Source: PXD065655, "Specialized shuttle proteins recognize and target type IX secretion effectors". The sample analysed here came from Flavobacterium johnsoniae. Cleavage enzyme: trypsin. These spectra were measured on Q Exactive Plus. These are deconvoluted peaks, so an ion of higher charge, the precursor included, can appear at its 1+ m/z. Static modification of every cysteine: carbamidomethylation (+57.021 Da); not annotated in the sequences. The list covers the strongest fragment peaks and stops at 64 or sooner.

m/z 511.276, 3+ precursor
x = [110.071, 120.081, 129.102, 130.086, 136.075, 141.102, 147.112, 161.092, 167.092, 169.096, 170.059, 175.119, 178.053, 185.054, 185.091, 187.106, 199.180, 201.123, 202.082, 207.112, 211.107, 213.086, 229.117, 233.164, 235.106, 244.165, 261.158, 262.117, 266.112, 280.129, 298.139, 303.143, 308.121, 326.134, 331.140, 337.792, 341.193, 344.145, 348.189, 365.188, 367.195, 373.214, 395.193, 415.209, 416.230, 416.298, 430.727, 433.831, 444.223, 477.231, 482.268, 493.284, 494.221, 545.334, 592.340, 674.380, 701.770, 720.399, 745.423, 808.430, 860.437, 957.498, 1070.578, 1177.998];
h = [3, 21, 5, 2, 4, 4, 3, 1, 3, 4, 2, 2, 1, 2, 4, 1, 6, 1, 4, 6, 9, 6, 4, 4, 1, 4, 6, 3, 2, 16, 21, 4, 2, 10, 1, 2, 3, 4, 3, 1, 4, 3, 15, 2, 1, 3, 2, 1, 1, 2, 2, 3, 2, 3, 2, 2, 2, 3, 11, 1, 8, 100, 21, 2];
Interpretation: GGSFLLPDAEEIRK
Est. probability: 99%
Modified residues: none
Cleavages seen: 10 of 13
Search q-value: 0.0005
Precursor neutral mass: 1530.806 Da
Order taken from the database: G1-S3, I12-R13
Peak annotations:
* 120.081 = immonium F
* 129.102 = y1-H2O
* 130.086 = y1-NH3
* 147.112 = y1
* 185.091 = internal-PD-CO
* 202.082 = b3
* 207.112 = internal-SF-CO
* 213.086 = internal-PD
* 233.164 = internal-FL-CO
* 235.106 = internal-SF
* 261.158 = internal-FL
* 331.140 = b4-H2O
* 348.189 = internal-SFL
* 373.214 = y6^2+
* 416.298 = y3
* 430.727 = y7^2+
* 444.223 = b5-H2O
* 545.334 = y4
* 592.340 = y10^2+
* 674.380 = y5
* 745.423 = y6
* 860.437 = y7
* 957.498 = y8
* 1070.578 = y9